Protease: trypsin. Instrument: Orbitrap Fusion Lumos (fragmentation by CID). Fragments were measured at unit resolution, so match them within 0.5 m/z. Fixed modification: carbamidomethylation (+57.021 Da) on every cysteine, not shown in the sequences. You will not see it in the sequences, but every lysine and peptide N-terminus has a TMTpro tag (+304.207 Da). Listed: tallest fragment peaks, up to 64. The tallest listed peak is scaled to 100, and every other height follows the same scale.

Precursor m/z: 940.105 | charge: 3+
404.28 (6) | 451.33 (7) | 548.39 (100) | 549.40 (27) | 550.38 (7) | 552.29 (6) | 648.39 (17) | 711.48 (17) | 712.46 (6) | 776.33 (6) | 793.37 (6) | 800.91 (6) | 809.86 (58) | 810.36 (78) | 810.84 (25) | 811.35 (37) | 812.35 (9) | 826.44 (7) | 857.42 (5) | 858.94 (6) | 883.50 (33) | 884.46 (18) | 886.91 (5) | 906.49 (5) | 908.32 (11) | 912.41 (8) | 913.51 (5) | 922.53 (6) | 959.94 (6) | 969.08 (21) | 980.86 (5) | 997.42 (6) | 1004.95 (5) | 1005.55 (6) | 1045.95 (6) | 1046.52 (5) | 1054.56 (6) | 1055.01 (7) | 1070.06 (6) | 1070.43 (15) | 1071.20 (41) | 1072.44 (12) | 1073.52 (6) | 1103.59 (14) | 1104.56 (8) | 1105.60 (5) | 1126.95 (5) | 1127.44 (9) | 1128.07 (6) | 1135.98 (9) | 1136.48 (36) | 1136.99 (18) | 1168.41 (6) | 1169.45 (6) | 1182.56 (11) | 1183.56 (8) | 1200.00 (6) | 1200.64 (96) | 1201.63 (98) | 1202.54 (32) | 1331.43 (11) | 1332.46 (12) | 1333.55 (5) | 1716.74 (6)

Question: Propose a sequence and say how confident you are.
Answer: VEDYEPYPDDGMGYGDYPK
ID confidence: 99%
Other possibilities: none found

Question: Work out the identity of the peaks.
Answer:
b1	404.28
y1	451.33
y2	548.39
y2 13C	549.40
y7(2+)	552.29
b3	648.39
y3	711.48
y3 13C	712.46
y12-18(2+)	800.91
y12(2+)	810.36
y4	826.44
y5	883.50
y5 13C	884.46
b13(2+)	886.91
a5	912.41
b5-18	922.53
y15(2+)	1004.95
y6	1046.52
b16(2+)	1054.56
y7	1103.59
y7 13C	1104.56
b17-18(2+)	1126.95
b17(2+)	1135.98
b7-18	1182.56
b7-18 13C	1183.56
b7	1200.64